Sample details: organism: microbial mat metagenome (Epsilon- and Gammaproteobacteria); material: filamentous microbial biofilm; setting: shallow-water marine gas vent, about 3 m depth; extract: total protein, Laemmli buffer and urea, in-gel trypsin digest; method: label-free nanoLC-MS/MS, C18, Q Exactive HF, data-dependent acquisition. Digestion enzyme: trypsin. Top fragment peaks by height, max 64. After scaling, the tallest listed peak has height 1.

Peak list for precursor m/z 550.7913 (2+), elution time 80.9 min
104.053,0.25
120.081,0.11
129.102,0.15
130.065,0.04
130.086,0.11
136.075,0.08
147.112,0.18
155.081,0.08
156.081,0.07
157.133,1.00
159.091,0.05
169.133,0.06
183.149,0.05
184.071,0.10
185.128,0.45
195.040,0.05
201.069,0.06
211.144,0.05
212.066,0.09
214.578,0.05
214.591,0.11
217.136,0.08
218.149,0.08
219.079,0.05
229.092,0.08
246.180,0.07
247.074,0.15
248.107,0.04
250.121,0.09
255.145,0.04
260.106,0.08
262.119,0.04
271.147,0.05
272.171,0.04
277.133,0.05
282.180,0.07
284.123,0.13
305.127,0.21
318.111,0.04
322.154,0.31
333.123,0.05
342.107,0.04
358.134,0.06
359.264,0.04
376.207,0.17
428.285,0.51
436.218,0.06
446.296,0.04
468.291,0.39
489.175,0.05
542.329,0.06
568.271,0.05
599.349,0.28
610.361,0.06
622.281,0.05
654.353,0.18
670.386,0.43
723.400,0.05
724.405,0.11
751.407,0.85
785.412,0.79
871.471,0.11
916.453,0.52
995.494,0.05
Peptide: ALMDAGNPLAK
Match probability: 99%
PTMs: none
Calculated monoisotopic mass: 1099.5696 Da
Error: -1.4 ppm
Backbone bonds with an ion: 8 of 10
Order not shown by the fragments: A1-L2, P8-L9
Peak identities:
ion	m/z
a2	157.133
y8	785.412
y9	916.453
y4	428.285
b2	185.128
y7	670.386
y6	599.349
imm M	104.053
y1	147.112
int MD	247.074
y1-H2O	129.102
y1-NH3	130.086
y2	218.149
int PLA	282.180
int DAGN	358.134
y5	542.329
int PL-CO	183.149
int PL	211.144
int MD-CO	219.079
int MDA	318.111